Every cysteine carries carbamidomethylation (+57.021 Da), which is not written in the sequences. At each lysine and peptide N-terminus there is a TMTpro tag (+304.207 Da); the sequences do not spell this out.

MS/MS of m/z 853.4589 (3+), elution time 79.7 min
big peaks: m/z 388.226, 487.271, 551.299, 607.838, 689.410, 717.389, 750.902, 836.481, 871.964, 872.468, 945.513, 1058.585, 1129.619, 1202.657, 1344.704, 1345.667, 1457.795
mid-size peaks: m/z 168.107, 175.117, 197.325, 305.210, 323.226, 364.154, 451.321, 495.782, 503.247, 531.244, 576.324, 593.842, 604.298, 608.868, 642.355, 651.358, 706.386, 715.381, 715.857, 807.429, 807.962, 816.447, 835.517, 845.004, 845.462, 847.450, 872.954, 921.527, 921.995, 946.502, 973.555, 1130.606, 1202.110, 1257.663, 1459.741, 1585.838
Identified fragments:
- 175.117: y1
- 388.226: y4
- 503.247: y5
- 604.298: y6
- 717.389: y7
- 816.447: y8
- 1058.585: y10
- 1129.619: y11
- 1257.663: y12
- 1344.704: y13
- 1457.795: y14
- 1585.838: y15
- 576.324: b3
- 689.410: b4
- 836.481: b5
- 973.555: b6
- 487.271: b6^2
- 551.299: b7^2
- 607.838: b8^2
- 651.358: b9^2
- 715.381: b10^2
- 750.902: b11^2
- 807.429: b12^2
- 871.964: b13^2
- 642.355: b9-H2O^2
- 706.386: b10-H2O^2
- 847.450: precursor-H2O^3
- 305.210: whole tag
- 872.468: b13^2 isotope
Proposed peptides: {"AAELFHQLSQALEVLTDAAAR": "99%"}
Monoisotopic mass: 2557.3825 Da; Matched intensity: 68%; Order not shown by the fragments: A1-E3

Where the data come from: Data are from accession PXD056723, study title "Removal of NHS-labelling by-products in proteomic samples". The study covers Homo sapiens and Bos taurus. Recorded for this sample: strain: Expi293; material: cell line tryptic peptides; treatment: Tris quench. Digestion protease: trypsin. Which instrument and fragmentation? Orbitrap Ascend and HCD.